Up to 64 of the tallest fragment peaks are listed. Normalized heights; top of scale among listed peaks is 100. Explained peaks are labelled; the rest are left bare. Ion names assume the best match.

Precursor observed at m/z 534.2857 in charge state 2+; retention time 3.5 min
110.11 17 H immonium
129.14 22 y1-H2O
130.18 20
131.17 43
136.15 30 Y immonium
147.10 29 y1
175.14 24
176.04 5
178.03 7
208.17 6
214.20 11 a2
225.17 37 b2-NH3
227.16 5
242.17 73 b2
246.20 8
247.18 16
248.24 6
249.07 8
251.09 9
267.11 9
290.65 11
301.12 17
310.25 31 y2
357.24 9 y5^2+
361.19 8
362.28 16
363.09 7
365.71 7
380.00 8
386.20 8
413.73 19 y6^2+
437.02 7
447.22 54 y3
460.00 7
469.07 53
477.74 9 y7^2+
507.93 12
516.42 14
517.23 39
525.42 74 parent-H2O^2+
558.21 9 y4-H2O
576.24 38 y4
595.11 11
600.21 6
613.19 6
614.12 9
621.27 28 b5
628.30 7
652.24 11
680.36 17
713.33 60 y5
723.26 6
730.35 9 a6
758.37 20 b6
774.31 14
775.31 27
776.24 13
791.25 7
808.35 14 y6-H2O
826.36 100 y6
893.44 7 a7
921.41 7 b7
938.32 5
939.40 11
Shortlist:
- LQLHEHYK, 0.99
Chemical formula: C49H74N14O13 | Matched intensity: 57% | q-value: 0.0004 | Measured neutral mass: 1066.557 Da | Order not shown by the fragments: none

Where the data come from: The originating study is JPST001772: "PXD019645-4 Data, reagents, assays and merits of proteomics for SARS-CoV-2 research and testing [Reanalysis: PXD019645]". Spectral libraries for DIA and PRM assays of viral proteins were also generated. Protein digestion was performed with trypsin. Mass spectrometer: Orbitrap Fusion Lumos. Low-resolution MS/MS; allow 0.5 m/z on fragment masses.